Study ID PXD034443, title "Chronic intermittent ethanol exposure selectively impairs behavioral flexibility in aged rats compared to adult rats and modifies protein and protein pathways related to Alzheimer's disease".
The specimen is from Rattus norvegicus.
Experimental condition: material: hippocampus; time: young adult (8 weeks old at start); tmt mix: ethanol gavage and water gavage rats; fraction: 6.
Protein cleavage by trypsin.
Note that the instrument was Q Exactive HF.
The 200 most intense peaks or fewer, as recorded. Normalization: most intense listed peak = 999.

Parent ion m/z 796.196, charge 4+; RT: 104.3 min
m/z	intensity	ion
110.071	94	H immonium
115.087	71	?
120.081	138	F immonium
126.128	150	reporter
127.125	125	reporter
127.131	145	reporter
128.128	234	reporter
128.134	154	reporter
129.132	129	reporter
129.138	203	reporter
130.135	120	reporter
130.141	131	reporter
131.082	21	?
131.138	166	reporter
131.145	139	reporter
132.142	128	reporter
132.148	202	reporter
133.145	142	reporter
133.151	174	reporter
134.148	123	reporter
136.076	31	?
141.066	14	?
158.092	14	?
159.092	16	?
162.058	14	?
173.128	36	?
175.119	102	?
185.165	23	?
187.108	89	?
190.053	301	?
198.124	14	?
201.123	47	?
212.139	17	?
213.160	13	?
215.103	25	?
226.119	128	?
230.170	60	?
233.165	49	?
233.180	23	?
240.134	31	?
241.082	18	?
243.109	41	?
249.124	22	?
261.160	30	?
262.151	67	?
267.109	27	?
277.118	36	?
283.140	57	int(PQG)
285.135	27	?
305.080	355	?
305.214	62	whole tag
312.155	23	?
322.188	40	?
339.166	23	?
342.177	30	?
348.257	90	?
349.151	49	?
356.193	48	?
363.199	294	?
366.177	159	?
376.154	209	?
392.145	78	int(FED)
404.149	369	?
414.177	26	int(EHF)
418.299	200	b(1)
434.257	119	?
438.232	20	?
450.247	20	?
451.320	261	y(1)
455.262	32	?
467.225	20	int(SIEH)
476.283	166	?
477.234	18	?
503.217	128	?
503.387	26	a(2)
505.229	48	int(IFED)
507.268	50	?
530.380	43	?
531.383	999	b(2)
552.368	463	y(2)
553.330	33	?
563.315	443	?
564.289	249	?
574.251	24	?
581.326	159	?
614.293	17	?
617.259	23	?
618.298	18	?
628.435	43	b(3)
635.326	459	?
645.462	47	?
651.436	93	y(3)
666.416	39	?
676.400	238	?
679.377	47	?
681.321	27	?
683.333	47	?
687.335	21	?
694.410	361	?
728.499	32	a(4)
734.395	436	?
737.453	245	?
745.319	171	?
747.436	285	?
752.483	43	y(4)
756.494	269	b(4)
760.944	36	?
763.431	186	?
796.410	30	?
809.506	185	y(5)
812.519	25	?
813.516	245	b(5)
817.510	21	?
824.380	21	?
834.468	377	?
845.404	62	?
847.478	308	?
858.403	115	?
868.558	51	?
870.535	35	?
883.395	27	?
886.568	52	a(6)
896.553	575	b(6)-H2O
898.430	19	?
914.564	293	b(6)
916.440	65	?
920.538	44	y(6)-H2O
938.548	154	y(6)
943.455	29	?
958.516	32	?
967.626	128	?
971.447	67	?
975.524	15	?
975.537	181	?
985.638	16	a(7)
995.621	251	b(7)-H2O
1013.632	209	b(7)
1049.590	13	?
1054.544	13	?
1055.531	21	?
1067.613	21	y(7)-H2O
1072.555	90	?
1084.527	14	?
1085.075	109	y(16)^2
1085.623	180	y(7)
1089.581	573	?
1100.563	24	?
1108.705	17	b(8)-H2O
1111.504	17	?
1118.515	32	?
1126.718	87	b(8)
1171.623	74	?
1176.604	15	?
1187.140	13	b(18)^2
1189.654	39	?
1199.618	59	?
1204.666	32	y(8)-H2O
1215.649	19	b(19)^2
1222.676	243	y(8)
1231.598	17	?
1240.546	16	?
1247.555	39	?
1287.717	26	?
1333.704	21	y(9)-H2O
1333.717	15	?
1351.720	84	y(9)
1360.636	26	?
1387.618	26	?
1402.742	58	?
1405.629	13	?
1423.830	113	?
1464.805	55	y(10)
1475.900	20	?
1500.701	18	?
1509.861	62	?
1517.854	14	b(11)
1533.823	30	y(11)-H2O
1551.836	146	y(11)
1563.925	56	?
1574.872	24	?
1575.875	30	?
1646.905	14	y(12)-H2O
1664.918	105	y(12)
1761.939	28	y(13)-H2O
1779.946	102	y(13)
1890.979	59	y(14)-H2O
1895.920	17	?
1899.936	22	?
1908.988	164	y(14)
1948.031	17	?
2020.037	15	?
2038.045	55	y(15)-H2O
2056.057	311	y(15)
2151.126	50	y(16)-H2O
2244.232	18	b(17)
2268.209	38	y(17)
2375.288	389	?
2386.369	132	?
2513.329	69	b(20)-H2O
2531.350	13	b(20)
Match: (tmtpro)-LLPQGTVIFEDISIEHFEGTVTK(tmtpro) (confident)
Mods: a TMTpro tag on the N-terminus and a TMTpro tag on K23
Molecular formula: C134[13C]14H235N29[15N]4O43
Backbone bonds with an ion: 22 of 22
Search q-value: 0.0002
Residues whose order the peaks leave open: none